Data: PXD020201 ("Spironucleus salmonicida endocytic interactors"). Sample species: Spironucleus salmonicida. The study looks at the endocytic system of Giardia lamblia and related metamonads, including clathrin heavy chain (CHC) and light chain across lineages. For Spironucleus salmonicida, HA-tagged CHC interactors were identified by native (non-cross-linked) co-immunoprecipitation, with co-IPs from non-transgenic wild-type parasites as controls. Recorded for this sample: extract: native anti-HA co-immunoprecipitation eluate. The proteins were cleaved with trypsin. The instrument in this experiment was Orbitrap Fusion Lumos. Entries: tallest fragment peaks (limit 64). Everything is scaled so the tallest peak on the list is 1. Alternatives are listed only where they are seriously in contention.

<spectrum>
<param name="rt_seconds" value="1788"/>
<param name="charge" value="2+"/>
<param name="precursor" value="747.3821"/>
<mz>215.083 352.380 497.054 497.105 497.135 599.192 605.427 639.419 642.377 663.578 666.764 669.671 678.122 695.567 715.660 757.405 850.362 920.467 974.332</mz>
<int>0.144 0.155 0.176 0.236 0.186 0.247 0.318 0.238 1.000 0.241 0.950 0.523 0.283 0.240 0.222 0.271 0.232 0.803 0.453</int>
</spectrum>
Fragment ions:
642.38  y6
757.41  y7
920.47  y8
215.08  b2-H2O
Putative peptide: MTELVYDPDVIAK
Estimated confidence: probable, 90%
Mods: none | Chemical formula: C67H108N14O22S | Mass error: +0.9 ppm | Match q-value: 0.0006 | From protein: Clathrin heavy chain (SS50377_14164, V6LQ88) | Position in protein: 1177-1189